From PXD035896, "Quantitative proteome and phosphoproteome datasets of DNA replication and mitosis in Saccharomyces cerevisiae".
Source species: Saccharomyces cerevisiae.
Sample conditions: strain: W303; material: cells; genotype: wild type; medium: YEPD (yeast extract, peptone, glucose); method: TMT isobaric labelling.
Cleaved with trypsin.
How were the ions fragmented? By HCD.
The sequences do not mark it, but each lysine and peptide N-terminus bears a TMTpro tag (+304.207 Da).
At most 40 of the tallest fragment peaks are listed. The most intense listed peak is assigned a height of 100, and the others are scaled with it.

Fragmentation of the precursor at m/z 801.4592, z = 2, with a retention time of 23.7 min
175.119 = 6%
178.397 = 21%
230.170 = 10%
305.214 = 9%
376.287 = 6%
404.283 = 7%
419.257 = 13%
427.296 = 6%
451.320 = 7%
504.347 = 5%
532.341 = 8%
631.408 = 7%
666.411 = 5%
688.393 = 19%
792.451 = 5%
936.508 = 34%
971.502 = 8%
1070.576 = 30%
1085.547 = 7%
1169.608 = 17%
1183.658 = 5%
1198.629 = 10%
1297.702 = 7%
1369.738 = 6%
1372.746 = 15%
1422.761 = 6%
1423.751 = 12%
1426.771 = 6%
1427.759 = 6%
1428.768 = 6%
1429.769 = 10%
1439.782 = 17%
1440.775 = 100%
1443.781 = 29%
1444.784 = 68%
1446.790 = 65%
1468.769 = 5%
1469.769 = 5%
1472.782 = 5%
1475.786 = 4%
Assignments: 451.32 y1 | 666.41 y3 | 1070.58 y7 | 1183.66 y8 | 419.26 b1 | 532.34 b2 | 936.51 b6 | 504.35 a2 | 792.45 precursor-H2O++ | 305.21 intact tag
Likeliest peptide: NIPGLDNTK plus a sodium ion in place of a proton (+21.982 Da), site not determined
Assignment confidence: 90%
From protein: Protein GLC8 (GLC8, P41818) | Protein's organism: Saccharomyces cerevisiae | Neutral mass: 1600.904 Da